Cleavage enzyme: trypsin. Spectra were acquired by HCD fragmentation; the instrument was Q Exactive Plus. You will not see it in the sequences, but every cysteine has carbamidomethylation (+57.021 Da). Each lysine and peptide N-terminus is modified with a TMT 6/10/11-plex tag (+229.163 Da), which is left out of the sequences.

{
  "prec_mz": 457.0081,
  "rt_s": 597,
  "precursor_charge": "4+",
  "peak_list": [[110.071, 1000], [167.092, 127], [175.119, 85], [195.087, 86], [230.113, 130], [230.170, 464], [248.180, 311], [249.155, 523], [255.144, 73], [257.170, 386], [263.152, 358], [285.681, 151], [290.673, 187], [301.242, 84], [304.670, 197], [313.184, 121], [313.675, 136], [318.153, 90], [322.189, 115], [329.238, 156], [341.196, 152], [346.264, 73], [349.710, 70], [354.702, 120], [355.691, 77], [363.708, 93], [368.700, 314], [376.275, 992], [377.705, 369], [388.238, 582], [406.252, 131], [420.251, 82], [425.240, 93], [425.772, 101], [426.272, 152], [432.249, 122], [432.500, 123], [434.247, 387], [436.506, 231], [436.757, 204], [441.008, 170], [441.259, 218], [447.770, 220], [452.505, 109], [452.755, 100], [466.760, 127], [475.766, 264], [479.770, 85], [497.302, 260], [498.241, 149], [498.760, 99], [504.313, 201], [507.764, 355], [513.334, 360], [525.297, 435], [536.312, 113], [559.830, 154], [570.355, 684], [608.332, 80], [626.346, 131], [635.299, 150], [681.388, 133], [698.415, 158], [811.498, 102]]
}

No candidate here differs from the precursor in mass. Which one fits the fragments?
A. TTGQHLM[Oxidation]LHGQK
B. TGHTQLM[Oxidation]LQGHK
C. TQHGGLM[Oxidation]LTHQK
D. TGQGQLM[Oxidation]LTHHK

Choose B, TGHTQLM[Oxidation]LQGHK. The b and y ion matches total 10 for A, 19 for B, 2 for C and 4 for D.

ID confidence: 99%
Labelled peaks:
| m/z | ion |
|---|---|
| 110.07 | immonium H |
| 167.09 | internal-GH-CO |
| 195.09 | internal-GH |
| 230.11 | internal-TQ |
| 230.17 | cleaved tag |
| 257.17 | y2++ |
| 263.15 | b3++ |
| 285.68 | y3++ |
| 304.67 | b4-H2O++ |
| 313.68 | b4++ |
| 341.20 | y4-NH3++ |
| 349.71 | y4++ |
| 368.70 | b5-H2O++ |
| 376.28 | y1 |
| 377.71 | b5++ |
| 388.24 | b2 |
| 406.25 | y5++ |
| 425.24 | b6-H2O++ |
| 434.25 | b6++ |
| 441.01 | p-CH4SO++++ |
| 441.26 | p-CH4SO++++ iso1 |
| 447.77 | y6-CH4SO++ |
| 452.51 | p-H2O++++ |
| 452.76 | p-NH3++++ |
| 479.77 | y6++ |
| 497.30 | a3 |
| 498.76 | b7-H2O++ |
| 504.31 | y7-CH4SO++ |
| 507.76 | b7++ |
| 513.33 | y2 |
| 525.30 | b3 |
| 536.31 | y7++ |
| 570.36 | y3 |
| 608.33 | b4-H2O |
| 626.35 | b4 |
| 681.39 | y4-NH3 |
| 698.42 | y4 |
| 811.50 | y5 |